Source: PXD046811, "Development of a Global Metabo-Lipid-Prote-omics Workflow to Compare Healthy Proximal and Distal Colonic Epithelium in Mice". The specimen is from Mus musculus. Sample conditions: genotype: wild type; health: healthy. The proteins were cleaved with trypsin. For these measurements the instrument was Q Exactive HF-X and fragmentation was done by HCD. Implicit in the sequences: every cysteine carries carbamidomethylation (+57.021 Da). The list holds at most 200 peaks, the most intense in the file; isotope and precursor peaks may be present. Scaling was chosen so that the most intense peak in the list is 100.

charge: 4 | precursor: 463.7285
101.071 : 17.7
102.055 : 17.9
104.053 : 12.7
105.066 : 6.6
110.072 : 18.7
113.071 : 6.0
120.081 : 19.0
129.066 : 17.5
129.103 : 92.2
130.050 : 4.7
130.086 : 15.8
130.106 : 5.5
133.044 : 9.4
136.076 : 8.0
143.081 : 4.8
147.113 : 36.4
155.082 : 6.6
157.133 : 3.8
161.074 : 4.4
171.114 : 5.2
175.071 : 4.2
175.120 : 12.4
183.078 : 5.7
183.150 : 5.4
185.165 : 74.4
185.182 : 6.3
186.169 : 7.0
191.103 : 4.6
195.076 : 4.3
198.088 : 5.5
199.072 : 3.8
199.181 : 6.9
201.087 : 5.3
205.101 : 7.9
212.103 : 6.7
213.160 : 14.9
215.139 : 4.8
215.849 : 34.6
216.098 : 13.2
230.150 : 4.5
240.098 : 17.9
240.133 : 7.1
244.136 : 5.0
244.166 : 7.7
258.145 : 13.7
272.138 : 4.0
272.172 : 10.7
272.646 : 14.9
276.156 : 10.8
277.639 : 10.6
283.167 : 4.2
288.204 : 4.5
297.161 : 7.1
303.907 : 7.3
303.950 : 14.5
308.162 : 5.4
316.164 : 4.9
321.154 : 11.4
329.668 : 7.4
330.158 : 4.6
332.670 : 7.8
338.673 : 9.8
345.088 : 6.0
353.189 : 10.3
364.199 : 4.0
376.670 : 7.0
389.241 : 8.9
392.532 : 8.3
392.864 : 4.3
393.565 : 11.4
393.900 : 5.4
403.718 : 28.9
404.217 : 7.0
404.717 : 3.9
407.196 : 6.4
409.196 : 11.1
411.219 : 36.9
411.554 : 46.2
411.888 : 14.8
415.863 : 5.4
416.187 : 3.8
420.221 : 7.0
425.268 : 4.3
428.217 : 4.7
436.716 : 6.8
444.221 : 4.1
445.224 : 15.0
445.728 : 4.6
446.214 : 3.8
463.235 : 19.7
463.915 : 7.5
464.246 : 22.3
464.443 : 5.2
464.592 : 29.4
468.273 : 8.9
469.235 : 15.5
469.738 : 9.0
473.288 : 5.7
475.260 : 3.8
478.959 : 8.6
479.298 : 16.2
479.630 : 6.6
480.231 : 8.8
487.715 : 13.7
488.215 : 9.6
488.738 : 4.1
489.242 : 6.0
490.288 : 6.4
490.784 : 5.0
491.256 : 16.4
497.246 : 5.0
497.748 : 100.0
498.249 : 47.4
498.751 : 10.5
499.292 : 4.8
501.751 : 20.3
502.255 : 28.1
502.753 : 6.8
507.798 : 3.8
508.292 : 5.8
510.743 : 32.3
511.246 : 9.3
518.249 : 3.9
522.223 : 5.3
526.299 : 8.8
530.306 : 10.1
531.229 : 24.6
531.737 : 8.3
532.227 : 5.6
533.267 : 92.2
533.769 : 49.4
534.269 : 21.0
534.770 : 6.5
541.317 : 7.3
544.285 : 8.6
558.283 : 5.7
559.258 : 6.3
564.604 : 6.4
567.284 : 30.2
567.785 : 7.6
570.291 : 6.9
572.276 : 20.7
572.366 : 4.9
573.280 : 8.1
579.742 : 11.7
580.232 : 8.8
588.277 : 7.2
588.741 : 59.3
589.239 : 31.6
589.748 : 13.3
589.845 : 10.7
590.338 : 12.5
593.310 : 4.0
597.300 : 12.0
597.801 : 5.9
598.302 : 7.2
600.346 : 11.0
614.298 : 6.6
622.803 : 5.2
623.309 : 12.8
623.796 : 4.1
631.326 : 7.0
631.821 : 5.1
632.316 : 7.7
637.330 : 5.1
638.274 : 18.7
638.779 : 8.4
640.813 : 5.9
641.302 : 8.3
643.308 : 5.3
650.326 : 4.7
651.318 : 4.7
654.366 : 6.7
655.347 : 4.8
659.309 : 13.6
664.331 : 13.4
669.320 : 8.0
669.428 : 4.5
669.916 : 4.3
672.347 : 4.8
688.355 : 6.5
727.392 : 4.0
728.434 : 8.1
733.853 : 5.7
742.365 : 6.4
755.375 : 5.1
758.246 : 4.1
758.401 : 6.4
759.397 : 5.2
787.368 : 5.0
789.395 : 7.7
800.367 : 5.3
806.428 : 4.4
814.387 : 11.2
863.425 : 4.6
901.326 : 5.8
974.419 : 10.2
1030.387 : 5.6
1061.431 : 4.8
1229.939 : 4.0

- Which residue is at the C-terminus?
  K, that is, lysine.

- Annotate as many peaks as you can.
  {"147.113": "y1", "276.156": "y2", "389.241": "y3", "526.299": "y4", "654.366": "y5", "814.387": "y6", "272.138": "y6+++", "974.419": "y7", "487.715": "y7++", "531.229": "y8++", "588.741": "y9++", "638.274": "y10++", "308.162": "b3", "129.103": "y1-H2O", "130.086": "y1-NH3", "258.145": "y2-H2O", "508.292": "y4-H2O", "637.330": "y5-NH3", "522.223": "y8-H2O++", "579.742": "y9-H2O++", "580.232": "y9-NH3++", "101.071": "Imm-Q", "102.055": "Imm-E", "110.072": "Imm-H", "133.044": "Imm-C(cam)", "130.106": "y1-H2O iso1", "488.215": "y7++ iso1", "589.239": "y9++ iso1", "638.779": "y10++ iso1"}

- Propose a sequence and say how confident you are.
    [Gln->pyro-Glu]-QVPRLVDSCCQHLEK (confidence 0.99)

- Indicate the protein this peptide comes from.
  Rho GTPase-activating protein 6 (Arhgap6, O54834), residues 411 to 425.

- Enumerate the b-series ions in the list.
  b3.

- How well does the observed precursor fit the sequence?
  Compared with the calculated m/z (463.7265), the error amounts to +4.4 ppm.